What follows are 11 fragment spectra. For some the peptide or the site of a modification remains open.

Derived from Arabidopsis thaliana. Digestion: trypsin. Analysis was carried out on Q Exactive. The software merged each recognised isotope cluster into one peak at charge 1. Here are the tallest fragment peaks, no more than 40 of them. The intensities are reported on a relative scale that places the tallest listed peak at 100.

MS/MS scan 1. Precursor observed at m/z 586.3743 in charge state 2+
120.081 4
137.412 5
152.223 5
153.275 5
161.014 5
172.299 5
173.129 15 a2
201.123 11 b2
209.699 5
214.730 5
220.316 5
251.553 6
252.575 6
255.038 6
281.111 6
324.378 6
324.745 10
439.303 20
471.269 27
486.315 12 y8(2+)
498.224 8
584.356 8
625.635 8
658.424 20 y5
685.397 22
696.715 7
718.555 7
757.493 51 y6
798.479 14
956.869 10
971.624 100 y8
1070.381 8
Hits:
#1 TVTIVELIKR [90%]
Modifications: none

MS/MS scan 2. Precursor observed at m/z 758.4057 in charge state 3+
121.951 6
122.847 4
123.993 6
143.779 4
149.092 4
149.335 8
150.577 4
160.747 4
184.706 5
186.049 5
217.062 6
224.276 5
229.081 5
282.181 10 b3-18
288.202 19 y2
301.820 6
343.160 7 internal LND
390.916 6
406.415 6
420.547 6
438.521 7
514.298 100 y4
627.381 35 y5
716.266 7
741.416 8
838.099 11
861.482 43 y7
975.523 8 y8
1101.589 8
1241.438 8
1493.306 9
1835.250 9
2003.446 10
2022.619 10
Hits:
#1 LSVLNDLSLDDLNSFIPELR [90%]
Modifications: none

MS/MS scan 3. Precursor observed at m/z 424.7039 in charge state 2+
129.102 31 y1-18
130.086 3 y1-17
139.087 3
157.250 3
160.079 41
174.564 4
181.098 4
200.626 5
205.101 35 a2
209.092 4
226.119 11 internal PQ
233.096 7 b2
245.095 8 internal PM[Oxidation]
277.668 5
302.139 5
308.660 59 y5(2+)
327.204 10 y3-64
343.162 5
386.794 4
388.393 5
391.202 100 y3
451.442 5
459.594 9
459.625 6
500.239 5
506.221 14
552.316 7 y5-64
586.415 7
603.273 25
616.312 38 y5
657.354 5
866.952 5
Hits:
#1 MTPQPM[Oxidation]K [60%]

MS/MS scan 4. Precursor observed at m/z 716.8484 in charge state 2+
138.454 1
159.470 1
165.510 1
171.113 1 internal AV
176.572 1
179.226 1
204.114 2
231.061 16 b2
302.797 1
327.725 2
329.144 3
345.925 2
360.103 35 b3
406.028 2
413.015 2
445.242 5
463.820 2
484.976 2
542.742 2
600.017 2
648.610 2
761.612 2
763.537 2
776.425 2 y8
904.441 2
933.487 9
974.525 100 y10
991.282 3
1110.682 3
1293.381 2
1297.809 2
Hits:
#1 DDEVPTTTAVAASR [90%]
Modifications: none

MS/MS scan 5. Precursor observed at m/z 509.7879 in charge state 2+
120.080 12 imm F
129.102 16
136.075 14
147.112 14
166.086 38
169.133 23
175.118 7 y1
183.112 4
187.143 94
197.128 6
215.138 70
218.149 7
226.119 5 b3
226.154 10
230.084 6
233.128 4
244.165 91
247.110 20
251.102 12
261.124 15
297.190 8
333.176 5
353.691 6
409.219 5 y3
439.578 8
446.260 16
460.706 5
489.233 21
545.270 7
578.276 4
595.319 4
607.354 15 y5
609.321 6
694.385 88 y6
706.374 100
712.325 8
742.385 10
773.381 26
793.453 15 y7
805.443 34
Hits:
#1 AGPVSVVFSR [99%]
Modifications: none

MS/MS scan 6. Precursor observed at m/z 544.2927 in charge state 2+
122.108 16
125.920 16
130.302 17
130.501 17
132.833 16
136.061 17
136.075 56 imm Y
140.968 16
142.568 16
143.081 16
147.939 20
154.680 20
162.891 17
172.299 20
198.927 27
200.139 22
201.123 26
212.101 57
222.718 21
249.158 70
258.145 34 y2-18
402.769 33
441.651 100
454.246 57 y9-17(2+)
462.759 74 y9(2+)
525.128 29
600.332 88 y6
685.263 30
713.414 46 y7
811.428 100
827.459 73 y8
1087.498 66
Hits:
#1 YPNLGPVAEK [90%]
Modifications: none

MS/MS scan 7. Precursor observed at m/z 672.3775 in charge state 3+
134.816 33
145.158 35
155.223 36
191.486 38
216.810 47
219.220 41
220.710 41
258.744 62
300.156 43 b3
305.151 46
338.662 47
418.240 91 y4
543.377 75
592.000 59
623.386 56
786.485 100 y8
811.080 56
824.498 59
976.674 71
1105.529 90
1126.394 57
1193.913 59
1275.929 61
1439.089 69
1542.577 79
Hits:
#1 LEGEVVYGVSPVLAALSVGR [60%]

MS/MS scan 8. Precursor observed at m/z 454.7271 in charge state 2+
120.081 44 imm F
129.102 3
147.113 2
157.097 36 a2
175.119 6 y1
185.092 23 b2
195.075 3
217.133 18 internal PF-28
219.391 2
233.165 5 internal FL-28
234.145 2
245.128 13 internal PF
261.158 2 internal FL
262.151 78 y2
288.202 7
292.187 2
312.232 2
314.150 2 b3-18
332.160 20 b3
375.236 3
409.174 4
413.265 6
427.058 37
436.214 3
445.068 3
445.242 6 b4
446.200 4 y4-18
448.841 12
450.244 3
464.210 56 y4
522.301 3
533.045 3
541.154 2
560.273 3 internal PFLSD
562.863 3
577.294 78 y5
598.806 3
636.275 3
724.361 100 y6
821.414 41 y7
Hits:
#1 SPFLSDSR [99%]
Modifications: none

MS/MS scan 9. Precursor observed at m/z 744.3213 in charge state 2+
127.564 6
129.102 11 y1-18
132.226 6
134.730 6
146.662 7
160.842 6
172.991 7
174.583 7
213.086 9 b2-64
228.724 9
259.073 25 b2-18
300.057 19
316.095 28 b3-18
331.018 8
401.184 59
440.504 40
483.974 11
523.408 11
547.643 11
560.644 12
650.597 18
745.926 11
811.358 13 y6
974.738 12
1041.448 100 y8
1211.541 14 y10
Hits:
#1 EM[Oxidation]GITEDEWYAK [90%]
Modifications: oxidation on M2

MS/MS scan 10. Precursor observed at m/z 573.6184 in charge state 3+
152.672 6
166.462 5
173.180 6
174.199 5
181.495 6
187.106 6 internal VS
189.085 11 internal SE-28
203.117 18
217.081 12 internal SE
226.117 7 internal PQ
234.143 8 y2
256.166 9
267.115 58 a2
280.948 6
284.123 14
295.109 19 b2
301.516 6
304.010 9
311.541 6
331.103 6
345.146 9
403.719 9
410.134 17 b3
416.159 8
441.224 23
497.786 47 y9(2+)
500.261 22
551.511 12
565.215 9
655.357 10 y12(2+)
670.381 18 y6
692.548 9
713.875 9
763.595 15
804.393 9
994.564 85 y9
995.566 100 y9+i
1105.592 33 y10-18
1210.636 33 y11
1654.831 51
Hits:
#1 M[Oxidation]FDVSEPQVHSIVSK [90%]
Modifications: oxidation on M1

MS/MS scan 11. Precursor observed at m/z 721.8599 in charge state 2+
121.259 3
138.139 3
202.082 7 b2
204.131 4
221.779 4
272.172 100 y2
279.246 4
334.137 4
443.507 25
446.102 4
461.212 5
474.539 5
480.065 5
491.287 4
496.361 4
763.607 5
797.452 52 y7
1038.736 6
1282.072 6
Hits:
#1 SNSDLEPSILDPR [90%]
Modifications: none